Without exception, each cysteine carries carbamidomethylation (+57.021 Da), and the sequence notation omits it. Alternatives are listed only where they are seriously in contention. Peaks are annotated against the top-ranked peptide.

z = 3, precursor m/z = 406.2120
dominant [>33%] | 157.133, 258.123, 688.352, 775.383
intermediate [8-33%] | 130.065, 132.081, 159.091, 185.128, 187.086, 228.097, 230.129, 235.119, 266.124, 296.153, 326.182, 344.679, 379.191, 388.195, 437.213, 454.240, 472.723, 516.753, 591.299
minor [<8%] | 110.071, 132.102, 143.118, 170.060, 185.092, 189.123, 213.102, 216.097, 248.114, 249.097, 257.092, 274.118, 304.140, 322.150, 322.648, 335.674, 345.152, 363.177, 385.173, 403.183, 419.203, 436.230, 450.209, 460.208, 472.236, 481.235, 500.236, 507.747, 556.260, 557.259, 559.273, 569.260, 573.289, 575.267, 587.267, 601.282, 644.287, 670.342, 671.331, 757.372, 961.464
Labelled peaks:
  132.102 y1 +L
  189.123 y2 +G
  326.182 y3 +H
  454.240 y4 +Q
  591.299 y5 +H
  296.153 y5^2
  688.352 y6 +P
  344.679 y6^2
  775.383 y7 +S
  388.195 y7^2
  961.464 y8 +W
  481.235 y8^2
  516.753 y9^2 +A
  185.128 b2 +AI
  436.230 y4-18
  437.213 y4-17
  671.331 y6-17
  757.372 y7-18
  379.191 y7-18^2
  472.723 y8-17^2
  507.747 y9-18^2
  157.133 a2
  185.092 SP internal
  230.129 AW-28 internal
  235.119 PH internal
  258.123 AW internal
  266.124 HQ internal
  274.118 WS internal
  304.140 SPH-18 internal
  322.150 SPH internal
  363.177 PHQ internal
  403.183 HQH internal
  450.209 SPHQ internal
  460.208 HQHG internal
  500.236 PHQH internal
  557.259 PHQHG internal
  110.071 H immonium
  159.091 W immonium
Candidates:
1. AIAWSPHQHGL (0.99)
Modified residues: none | Formula: C56H81N17O14 | Monoisotopic mass: 1215.6149 Da | Precursor error: -0.6 ppm | Backbone bonds with an ion: 9 of 10 | Source protein: Fizzy-related protein homolog (FZR1, Q9UM11) | Observed mass: 1215.614 Da

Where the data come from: Material from Homo sapiens was analysed. The fragments were produced by HCD.